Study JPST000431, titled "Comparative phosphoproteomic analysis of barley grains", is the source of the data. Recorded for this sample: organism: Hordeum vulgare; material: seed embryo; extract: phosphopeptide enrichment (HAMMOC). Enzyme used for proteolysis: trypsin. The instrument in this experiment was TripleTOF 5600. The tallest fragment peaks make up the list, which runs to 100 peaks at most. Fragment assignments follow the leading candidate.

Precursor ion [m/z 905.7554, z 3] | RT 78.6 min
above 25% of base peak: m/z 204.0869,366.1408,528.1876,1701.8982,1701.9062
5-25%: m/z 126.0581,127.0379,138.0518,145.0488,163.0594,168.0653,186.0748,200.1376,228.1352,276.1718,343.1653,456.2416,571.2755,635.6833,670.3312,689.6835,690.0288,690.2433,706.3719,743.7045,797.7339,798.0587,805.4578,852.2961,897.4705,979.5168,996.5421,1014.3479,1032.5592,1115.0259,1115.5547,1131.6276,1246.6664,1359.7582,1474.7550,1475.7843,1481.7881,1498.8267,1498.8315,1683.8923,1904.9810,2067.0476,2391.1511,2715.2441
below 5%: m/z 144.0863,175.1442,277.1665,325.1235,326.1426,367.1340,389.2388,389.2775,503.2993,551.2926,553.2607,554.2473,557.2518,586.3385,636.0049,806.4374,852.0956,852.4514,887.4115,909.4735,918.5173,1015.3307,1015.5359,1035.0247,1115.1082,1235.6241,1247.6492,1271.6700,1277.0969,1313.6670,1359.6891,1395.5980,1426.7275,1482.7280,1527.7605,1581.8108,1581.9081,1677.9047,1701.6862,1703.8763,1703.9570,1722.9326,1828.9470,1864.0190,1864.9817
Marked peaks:
  1701.90 Y1
  204.09 oxonium HexNAc
  528.19 oxonium Hex2HexNAc
  366.14 oxonium HexHexNAc
  1498.83 Y0
  343.17 b3
  2391.15 Y5
  1904.98 Y2
  996.54 b9
  228.14 b2
  2067.05 Y3
  168.07 oxonium HexNAc-2H2O
  1115.03 Y4(2+)
  797.73 Y5(3+)
  743.70 Y4(3+)
  186.07 oxonium HexNAc-H2O
  897.47 b8
  670.33 b6
  200.14 a2
  2715.24 prec
  689.68 Y3(3+)
  456.24 b4
  979.52 b9-NH3
  276.17 y2
  571.28 b5
  1271.67 y11
  503.30 y4
  554.25 b5-NH3
  553.26 b5-H2O
Top hit: NLDLDVNLVN(+1216.42)ITR
Confidence: probable
PTMs: an N-glycan of composition HexNAc2Hex5 on N10 | Formula: C110H187N21O57 | Calculated monoisotopic mass: 2714.2380 Da | Precursor error: +2.4 ppm | Stretches of unproven order: N1-L2, N7-L8, N10-I11, T12-R13